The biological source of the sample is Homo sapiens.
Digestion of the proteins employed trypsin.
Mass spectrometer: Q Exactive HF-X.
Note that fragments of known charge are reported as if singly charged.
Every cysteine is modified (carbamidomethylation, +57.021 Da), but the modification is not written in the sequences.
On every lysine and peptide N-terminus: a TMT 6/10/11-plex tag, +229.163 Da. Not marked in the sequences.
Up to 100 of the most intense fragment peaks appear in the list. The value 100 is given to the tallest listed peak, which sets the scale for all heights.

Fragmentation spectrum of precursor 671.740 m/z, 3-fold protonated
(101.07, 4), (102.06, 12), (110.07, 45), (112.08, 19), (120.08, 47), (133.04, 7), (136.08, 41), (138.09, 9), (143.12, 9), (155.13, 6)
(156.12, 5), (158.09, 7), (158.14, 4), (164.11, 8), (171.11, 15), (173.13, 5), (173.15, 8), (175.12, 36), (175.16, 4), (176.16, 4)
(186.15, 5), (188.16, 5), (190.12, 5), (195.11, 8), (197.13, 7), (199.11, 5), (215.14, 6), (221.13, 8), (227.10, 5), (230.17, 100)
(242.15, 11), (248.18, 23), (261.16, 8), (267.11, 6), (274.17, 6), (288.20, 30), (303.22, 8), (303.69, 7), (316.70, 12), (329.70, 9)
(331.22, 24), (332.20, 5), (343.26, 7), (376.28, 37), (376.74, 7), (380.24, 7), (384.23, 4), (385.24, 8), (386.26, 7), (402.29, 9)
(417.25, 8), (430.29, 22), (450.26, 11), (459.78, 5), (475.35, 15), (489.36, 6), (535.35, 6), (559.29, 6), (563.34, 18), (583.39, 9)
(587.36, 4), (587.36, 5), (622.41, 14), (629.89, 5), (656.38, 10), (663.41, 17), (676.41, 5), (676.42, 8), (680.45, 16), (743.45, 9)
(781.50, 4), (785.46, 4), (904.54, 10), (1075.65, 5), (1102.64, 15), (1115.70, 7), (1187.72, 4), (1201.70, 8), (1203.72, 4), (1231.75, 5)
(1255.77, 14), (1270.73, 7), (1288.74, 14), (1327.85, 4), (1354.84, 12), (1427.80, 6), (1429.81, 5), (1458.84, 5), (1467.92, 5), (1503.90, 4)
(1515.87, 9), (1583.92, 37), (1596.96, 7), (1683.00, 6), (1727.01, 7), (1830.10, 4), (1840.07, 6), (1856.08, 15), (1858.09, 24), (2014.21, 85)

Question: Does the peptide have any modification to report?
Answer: No.

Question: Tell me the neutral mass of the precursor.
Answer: 2012.198 Da, the result of (m/z minus 1.00728) times 3.

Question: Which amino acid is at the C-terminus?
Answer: R, that is, arginine.

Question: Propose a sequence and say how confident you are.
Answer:
#1 TVPEIEKVIEELR (prob. 99%)

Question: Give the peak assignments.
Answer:
imm. E 102.06
y1-NH3 158.09
y1 175.12
whole tag 230.17
y2 288.20
a1 303.22
b1 331.22
a2 402.29
y3 417.25
b2 430.29
b4 656.38
y7 1115.70
b7 1255.77
b8 1354.84
b9 1467.92
y11 1583.92
b10 1596.96
y12 1683.00

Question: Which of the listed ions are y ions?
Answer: y1, y2, y3, y7, y11 and y12.